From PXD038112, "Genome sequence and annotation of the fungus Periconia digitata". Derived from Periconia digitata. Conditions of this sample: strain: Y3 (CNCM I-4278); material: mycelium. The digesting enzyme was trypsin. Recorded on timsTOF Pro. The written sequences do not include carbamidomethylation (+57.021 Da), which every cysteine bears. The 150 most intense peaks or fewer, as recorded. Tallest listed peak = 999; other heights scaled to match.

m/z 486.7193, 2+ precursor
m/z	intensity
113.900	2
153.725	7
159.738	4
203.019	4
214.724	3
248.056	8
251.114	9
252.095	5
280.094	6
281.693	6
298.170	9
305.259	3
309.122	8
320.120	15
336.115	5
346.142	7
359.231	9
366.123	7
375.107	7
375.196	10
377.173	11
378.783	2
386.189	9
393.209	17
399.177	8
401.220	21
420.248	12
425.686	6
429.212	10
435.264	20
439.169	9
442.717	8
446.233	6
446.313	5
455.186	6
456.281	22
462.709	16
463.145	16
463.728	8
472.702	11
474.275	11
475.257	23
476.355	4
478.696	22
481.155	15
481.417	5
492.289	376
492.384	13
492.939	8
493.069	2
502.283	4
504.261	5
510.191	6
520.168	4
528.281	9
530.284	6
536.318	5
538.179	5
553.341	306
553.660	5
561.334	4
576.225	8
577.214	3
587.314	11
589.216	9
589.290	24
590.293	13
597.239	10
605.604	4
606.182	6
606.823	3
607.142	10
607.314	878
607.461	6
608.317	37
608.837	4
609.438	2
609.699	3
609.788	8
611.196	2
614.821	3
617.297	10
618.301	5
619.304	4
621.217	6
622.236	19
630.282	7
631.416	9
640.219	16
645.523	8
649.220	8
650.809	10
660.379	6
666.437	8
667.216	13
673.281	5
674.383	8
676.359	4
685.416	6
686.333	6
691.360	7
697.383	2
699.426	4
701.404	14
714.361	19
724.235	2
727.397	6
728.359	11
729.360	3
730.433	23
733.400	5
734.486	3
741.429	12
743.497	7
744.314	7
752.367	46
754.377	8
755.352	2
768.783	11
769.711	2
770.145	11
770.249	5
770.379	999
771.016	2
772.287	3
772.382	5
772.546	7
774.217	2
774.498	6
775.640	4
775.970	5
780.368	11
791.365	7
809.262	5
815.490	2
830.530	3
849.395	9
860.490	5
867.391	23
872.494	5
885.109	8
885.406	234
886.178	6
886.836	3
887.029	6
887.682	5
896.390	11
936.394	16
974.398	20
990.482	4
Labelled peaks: 435.264 y3 | 492.289 y4 | 607.314 y5 | 770.379 y6 | 885.406 y7 | 366.123 b3 | 481.155 b4 | 538.179 b5 | 475.257 y4-NH3 | 752.367 y6-H2O | 377.173 y6-NH3 2+ | 867.391 y7-H2O | 463.145 b4-H2O | 520.168 b5-H2O | 320.120 int DGF | 336.115 int YDG | 608.317 y5 13C
Putative IDs:
1) SDYDGFIR (99%)
Modified residues: none
Chemical formula: C43H61N11O15
Precursor error: -11.1 ppm
Explained intensity: 67%
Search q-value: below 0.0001
From protein: Peptide hydrolase (PDIGIT_LOCUS10627, A0A9W4UK89)
Organism: Periconia digitata
Neutral mass: 971.424 Da
Residues whose order the peaks leave open: F6-R8